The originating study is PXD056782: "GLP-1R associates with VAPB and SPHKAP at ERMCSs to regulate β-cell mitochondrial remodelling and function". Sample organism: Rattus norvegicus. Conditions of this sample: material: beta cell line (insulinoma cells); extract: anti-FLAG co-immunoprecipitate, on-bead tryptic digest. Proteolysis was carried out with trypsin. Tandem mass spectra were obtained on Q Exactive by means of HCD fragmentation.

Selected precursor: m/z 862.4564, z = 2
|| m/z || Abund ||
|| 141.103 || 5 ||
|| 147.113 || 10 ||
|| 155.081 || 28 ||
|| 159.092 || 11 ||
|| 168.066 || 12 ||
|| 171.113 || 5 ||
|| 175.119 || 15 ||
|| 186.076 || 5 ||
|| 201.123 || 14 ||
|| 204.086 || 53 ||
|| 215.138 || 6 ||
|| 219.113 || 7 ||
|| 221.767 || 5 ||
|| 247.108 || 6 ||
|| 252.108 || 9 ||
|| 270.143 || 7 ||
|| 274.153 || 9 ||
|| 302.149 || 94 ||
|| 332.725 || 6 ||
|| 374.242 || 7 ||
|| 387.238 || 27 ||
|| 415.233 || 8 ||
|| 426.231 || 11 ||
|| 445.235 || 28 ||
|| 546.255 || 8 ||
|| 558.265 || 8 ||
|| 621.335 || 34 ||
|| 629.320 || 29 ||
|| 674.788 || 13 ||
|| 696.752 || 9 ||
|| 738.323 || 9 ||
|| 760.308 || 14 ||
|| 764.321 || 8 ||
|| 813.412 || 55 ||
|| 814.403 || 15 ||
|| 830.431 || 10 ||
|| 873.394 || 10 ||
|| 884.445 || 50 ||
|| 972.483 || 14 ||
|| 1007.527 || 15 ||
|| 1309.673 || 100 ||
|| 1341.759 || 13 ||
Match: GPFLPASAVAPSPSPSNK
Certainty: 90%
Elemental formula: C78H122N20O24; Precursor mass error: +2.4 ppm; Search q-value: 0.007; Source protein: FAST kinase domain-containing protein 4 (Tbrg4, Q5M9G9); Taxon: Rattus norvegicus; Neutral mass: 1722.898 Da; Order not shown by the fragments: G1-P2, P5-V9, P11-S12, P13-N17
What each peak is: 1309.67 y14; 302.15 b3; 813.41 y8; 884.45 y9; 629.32 y6; 155.08 b2; 387.24 a4; 426.23 internal-PASAV; 147.11 y1; 274.15 a3; 415.23 b4; 171.11 internal-AV